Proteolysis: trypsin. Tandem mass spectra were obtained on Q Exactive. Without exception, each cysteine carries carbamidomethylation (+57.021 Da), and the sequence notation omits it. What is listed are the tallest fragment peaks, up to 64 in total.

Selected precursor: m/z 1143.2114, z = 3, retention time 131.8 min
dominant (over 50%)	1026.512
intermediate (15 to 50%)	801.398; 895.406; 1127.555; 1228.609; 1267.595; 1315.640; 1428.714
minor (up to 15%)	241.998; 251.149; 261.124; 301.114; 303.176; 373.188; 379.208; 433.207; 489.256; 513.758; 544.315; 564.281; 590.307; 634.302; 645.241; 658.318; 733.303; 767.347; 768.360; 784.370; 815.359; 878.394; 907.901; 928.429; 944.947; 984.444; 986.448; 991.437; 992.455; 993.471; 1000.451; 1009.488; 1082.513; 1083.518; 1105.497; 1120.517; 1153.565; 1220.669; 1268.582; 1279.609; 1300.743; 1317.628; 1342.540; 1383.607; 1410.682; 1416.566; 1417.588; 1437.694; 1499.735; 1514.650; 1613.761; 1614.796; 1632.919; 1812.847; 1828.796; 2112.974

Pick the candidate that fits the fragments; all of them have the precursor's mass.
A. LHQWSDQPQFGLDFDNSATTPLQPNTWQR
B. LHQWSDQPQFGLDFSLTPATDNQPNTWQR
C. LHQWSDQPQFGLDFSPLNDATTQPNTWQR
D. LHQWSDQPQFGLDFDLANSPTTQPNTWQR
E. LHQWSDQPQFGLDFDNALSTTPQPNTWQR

E - LHQWSDQPQFGLDFDNALSTTPQPNTWQR. The number of matched b and y ions is 15 for A, 13 for B, 14 for C, 18 for D and 24 for E.

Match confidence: high, 99%
Peak annotations: 251.15 b2 | 301.11 int. DNA | 303.18 y2 | 373.19 int. PQF | 379.21 b3 | 433.21 int. FGLD | 489.26 y3 | 513.76 y8++ | 564.28 y9++ | 590.31 y4 | 634.30 b10++ | 658.32 y11++ | 767.35 b6 | 768.36 b13-NH3++ | 784.37 y6-NH3 | 801.40 y6 | 895.41 b7 | 907.90 b15++ | 991.44 b17-H2O++ | 992.46 b8 | 1000.45 b17++ | 1009.49 y8-NH3 | 1026.51 y8 | 1120.52 b9 | 1127.56 y9 | 1228.61 y10 | 1267.60 b10 | 1315.64 y11 | 1428.71 y12 | 1437.69 b12 | 2112.97 b18